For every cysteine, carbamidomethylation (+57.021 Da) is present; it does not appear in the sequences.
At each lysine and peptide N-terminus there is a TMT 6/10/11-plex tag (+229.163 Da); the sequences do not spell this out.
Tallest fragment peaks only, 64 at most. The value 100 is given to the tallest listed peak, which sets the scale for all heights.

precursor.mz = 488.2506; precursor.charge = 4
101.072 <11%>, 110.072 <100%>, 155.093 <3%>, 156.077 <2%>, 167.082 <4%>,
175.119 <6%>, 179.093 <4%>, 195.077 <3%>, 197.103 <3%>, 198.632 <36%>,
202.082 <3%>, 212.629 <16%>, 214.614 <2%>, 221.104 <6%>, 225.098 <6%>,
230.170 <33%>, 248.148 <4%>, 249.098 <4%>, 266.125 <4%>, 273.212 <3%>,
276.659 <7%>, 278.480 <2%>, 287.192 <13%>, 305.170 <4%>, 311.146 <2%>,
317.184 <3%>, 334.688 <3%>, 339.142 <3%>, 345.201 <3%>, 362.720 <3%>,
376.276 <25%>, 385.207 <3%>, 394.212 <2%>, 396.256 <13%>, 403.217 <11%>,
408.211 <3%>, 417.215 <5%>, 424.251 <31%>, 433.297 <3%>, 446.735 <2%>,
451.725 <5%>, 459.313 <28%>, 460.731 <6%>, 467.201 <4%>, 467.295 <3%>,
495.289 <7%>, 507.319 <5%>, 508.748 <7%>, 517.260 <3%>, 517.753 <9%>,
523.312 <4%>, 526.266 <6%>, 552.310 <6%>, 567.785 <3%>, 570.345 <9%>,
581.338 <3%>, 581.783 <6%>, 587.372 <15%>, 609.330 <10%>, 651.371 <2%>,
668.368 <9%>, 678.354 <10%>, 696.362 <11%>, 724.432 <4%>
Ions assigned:
| m/z | ion |
|---|---|
| 376.28 | y1 |
| 523.31 | y2 |
| 651.37 | y3 |
| 287.19 | b1 |
| 424.25 | b2 |
| 212.63 | b2(2+) |
| 495.29 | b3 |
| 248.15 | b3(2+) |
| 552.31 | b4 |
| 276.66 | b4(2+) |
| 609.33 | b5 |
| 305.17 | b5(2+) |
| 696.36 | b6 |
| 417.22 | b7(2+) |
| 278.48 | b7(3+) |
| 460.73 | b8(2+) |
| 517.75 | b9(2+) |
| 581.78 | b10(2+) |
| 459.31 | y2-CH4SO |
| 587.37 | y3-CH4SO |
| 724.43 | y4-CH4SO |
| 678.35 | b6-H2O |
| 408.21 | b7-H2O(2+) |
| 451.73 | b8-H2O(2+) |
| 508.75 | b9-H2O(2+) |
| 396.26 | a2 |
| 467.30 | a3 |
| 581.34 | a5 |
| 668.37 | a6 |
| 197.10 | int. SH-CO |
| 202.08 | int. SN |
| 225.10 | int. SH |
| 266.13 | int. QH |
| 339.14 | int. HSN |
| 467.20 | int. HSNQ |
| 101.07 | imm Q |
| 110.07 | imm H |
| 230.17 | tag ion |
Sequence: GHAGGSHSNQHQM[Oxidation]K, probability 99%
Modified residues: oxidation on M13
Theoretical neutral mass: 1948.9692 Da
Precursor error: +2.1 ppm
Matched intensity: 76%
Backbone bonds with an ion: 13 of 13
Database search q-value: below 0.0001
Source protein: Dystrobrevin alpha (Dtna, Q9D2N4)
Species: Mus musculus
Measured neutral mass: 1948.973 Da
Residues the ladder does not order: none

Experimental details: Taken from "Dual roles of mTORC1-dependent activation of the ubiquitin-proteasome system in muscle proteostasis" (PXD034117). The origin of the sample is Mus musculus. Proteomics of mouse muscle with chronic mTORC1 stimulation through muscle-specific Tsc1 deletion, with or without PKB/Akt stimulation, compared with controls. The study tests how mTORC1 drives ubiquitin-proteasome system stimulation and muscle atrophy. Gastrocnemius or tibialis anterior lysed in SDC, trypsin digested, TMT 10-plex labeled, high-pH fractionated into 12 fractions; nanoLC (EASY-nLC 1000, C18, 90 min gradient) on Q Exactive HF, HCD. Recorded for this sample: material: skeletal muscle. Digestion enzyme: trypsin. What were the spectra measured on? Q Exactive HF.